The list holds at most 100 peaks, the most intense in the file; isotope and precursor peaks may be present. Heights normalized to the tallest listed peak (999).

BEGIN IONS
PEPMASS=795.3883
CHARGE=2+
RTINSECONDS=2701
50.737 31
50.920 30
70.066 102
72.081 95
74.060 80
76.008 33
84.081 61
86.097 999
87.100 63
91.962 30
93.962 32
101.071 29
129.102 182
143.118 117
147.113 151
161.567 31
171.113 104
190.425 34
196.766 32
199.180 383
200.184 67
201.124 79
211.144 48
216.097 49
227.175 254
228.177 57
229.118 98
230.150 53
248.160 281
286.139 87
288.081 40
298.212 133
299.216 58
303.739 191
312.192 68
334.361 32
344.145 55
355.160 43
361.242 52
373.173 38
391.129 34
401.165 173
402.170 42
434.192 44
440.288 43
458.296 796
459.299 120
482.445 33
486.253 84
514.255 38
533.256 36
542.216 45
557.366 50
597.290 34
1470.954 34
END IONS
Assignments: 147.113 (y(1) +K) | 248.160 (y(2) +T) | 361.242 (y(3) +L) | 458.296 (y(4) +P) | 557.366 (y(5) +V) | 171.113 (b(2) +LG) | 286.139 (b(3) +D) | 401.165 (b(4) +D) | 514.255 (b(5) +L) | 129.102 (y(1)-H2O) | 230.150 (y(2)-H2O) | 440.288 (y(4)-H2O) | 597.290 (b(6)-CH4SO) | 143.118 (a(2)) | 373.173 (a(4)) | 486.253 (a(5)) | 201.124 (int. DL-CO) | 211.144 (int. PL) | 229.118 (int. DL) | 288.081 (int. GDD) | 312.192 (int. PLT) | 344.145 (int. DDL) | 391.129 (int. M(ox)QD) | 70.066 (imm. P) | 72.081 (imm. V) | 74.060 (imm. T) | 84.081 (imm. K-NH3) | 86.097 (imm. L/I) | 101.071 (imm. Q) | 87.100 (imm. L/I M+1) | 402.170 (b(4) M+1) | 459.299 (y(4) M+1)
ID: LGDDLM(ox)QDEVPLTK
Probability: 99%
Next best: none in contention
Modifications: oxidation on M6
Elemental formula: C67H112N16O26S
Calculated mass: 1588.7654 Da
Matched intensity: 72%
Bond coverage: 9 of 13
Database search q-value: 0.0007
Precursor neutral mass: 1588.762 Da
Specificity: one end was not made by the enzyme

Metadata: Sample: Fructobacillus tropaeoli. Proteins were subjected to digestion with trypsin. Instrument and fragmentation method: Q Exactive HF, HCD.